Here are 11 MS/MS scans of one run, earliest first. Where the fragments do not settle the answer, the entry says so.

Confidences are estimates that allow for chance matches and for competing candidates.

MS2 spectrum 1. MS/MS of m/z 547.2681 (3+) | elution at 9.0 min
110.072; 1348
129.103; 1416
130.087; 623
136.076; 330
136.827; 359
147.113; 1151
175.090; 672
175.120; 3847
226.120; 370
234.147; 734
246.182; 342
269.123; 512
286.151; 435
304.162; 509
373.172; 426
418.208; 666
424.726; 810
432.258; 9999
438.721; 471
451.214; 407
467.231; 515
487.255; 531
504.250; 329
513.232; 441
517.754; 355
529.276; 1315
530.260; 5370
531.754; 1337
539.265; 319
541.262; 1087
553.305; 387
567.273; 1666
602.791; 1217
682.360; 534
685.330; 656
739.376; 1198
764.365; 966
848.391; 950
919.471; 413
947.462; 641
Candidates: unknown

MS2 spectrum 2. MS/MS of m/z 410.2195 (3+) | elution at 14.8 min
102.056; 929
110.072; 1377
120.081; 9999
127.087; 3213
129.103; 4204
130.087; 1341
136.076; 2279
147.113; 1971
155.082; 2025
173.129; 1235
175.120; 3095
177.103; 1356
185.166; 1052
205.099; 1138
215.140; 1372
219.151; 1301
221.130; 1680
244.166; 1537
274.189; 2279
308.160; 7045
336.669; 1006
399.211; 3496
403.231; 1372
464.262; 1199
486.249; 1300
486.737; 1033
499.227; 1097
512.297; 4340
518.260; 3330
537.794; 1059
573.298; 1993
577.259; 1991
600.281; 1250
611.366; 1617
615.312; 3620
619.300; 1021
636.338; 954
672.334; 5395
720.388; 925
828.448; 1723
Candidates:
1) GPFVDGHLMKK	0.65
2) other	0.35
Ion assignments: 147.113 -> y1, 828.448 -> y7, 464.262 -> y8 2+, 537.794 -> y9 2+, 155.082 -> b2, 129.103 -> y1-H2O, 130.087 -> y1-NH3, 127.087 -> a2, 110.072 -> immonium H, 120.081 -> immonium F
Probably mixed in: FGPDEVR (2+, m/z 410.21): 175.120 -> y1, 205.099 -> b2, 274.189 -> y2, 403.231 -> y3, 518.260 -> y4, 615.312 -> y5, 672.334 -> y6

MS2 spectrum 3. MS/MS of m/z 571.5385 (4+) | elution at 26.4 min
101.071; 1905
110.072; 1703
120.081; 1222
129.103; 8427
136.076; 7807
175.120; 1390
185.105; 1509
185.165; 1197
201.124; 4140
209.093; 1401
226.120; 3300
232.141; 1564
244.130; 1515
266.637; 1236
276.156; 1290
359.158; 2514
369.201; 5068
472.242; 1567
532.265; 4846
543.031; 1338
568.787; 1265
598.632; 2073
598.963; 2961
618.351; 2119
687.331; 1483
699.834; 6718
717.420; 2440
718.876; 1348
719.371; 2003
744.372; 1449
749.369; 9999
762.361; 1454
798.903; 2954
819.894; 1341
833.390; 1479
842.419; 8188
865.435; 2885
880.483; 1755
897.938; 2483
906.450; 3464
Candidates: no peptide assigned
Seems to contain ions of: DKDIQSVVFDRNGYLYHGR (4+, m/z 571.29): 175.120 -> y1, 232.141 -> y2, 244.130 -> b2, 359.158 -> b3, 369.201 -> y3, 472.242 -> b4, 532.265 -> y4, 687.331 -> b6, 865.435 -> y7

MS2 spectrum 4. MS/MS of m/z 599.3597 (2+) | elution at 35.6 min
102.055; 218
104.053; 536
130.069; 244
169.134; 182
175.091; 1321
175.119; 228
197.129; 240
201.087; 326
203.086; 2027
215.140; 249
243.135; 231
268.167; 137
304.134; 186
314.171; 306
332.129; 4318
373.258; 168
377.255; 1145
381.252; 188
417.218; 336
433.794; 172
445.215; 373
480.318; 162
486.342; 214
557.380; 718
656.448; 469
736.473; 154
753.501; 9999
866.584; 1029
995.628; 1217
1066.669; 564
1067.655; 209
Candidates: none found

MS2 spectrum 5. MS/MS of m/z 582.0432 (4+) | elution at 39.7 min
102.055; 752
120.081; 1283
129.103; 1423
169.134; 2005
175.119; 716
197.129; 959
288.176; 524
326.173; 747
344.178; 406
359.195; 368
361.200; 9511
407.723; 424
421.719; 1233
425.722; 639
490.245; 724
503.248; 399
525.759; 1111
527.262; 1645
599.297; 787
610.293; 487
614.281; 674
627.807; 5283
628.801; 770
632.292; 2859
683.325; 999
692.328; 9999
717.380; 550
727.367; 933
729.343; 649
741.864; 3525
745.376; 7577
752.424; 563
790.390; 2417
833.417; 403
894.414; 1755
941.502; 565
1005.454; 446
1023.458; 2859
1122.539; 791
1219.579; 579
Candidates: none found

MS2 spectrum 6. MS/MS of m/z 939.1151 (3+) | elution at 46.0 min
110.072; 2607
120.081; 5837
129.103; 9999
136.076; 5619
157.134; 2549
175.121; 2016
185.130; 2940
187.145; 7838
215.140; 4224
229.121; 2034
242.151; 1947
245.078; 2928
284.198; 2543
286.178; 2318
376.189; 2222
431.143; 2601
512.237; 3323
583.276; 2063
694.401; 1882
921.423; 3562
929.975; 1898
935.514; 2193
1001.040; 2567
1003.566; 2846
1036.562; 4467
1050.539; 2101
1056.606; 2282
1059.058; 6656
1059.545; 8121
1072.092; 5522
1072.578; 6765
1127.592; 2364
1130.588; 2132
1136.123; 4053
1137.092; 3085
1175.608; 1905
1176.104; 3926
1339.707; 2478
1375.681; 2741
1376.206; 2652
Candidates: unidentified

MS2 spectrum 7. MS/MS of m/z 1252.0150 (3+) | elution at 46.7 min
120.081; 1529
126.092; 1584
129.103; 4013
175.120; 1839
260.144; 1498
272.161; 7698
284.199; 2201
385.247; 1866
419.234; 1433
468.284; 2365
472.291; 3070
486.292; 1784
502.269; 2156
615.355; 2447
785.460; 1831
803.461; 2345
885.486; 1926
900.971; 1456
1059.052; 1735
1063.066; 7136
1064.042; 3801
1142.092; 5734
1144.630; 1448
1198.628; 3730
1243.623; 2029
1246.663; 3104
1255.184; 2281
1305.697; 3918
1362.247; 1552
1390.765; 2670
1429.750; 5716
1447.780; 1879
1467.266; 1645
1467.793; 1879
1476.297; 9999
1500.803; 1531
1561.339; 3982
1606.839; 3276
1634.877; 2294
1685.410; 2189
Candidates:
1) TGIITFK(+42.01)GNGLTLLGTPAGVGDKAPSFNVLANDLSPR	0.99
Mass error: +3.5 ppm | Intensity explained: 84% | Bond coverage: 19 of 36 | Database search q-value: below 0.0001
Ion assignments: 175.120 -> y1, 472.291 -> y4, 885.486 -> y8, 1429.750 -> y13, 1500.803 -> y14, 900.971 -> y17 2+, 1063.066 -> y21 2+, 1142.092 -> y23 2+, 1198.628 -> y24 2+, 1305.697 -> y26 2+, 1362.247 -> y27 2+, 1390.765 -> y28 2+, 1447.780 -> y29 2+, 1476.297 -> y30 2+, 1561.339 -> y31 2+, 1634.877 -> y32 2+, 1685.410 -> y33 2+, 272.161 -> b3, 385.247 -> b4, 486.292 -> b5, 803.461 -> b7, 1144.630 -> b11, 1255.184 -> b26 2+, 1467.266 -> y30-H2O 2+, 1467.793 -> y30-NH3 2+, 468.284 -> b5-H2O, 615.355 -> b6-H2O, 785.460 -> b7-H2O, 1246.663 -> b26-NH3 2+, 284.199 -> internal GII, 419.234 -> internal TFK(+42.01), 120.081 -> immonium F, 126.092 -> immonium K(ac)-NH3

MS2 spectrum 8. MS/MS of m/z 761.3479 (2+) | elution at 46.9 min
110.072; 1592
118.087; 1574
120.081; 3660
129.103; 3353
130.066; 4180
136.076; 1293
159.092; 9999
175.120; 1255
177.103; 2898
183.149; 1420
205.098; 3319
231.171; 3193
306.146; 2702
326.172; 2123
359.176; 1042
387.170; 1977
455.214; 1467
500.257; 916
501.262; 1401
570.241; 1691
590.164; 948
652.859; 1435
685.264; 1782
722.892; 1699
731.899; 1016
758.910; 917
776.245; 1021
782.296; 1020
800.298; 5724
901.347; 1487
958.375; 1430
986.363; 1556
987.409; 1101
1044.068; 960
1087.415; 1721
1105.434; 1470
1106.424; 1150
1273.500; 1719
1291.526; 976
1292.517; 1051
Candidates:
1) GFTPIDEDDDWIV	0.80
2) other	0.20
Ion assignments: 118.087 -> y1, 231.171 -> y2, 205.098 -> b2, 306.146 -> b3, 1105.434 -> b10, 1291.526 -> b11, 1273.500 -> b11-H2O, 177.103 -> a2, 326.172 -> internal PID, 455.214 -> internal PIDE, 570.241 -> internal PIDED, 120.081 -> immonium F, 159.092 -> immonium W

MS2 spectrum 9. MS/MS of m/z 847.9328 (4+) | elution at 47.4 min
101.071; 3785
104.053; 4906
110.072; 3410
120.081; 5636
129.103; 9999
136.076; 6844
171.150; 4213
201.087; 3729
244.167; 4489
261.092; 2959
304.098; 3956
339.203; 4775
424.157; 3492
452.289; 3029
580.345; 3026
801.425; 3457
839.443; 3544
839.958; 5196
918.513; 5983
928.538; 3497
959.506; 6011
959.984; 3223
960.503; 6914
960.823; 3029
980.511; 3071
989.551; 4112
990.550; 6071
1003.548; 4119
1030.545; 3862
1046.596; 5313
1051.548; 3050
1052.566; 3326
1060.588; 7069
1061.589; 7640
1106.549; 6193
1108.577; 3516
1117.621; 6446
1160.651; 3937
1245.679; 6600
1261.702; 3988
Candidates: unknown

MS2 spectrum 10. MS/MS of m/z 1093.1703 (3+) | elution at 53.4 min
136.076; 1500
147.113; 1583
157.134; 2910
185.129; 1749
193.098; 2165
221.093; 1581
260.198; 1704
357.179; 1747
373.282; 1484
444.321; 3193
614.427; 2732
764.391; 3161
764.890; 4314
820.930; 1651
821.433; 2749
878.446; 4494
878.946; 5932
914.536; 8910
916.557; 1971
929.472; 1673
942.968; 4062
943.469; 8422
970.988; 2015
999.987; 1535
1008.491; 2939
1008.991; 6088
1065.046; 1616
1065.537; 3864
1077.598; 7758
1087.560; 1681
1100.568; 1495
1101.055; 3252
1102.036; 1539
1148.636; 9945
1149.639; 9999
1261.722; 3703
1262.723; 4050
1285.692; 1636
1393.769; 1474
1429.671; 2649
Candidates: unassigned
Seems to contain ions of: ALSEEKRDELLNEIDEMIAYGQDGIALIK (3+, m/z 1092.90): 147.113 -> y1, 185.129 -> b2, 260.198 -> y2, 373.282 -> y3, 444.321 -> y4, 614.427 -> y6, 914.536 -> y9, 929.472 -> b8, 1077.598 -> y10, 1148.636 -> y11, 1261.722 -> y12

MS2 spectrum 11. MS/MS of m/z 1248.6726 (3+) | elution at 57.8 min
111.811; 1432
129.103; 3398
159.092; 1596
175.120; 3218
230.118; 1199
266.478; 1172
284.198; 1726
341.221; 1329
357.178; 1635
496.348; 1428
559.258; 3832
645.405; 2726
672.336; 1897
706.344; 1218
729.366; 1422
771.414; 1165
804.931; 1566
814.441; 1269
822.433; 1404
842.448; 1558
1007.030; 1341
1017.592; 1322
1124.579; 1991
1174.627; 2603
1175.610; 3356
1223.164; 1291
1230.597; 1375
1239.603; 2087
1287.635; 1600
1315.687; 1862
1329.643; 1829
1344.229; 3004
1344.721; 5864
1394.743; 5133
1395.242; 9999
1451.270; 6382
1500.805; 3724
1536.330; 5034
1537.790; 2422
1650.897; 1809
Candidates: no confident match

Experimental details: The study's record names Nitratidesulfovibrio vulgaris str. Hildenborough and Methanococcus maripaludis S2. Protease: trypsin. Fragment spectra were generated by HCD and measured on Orbitrap Exploris 480.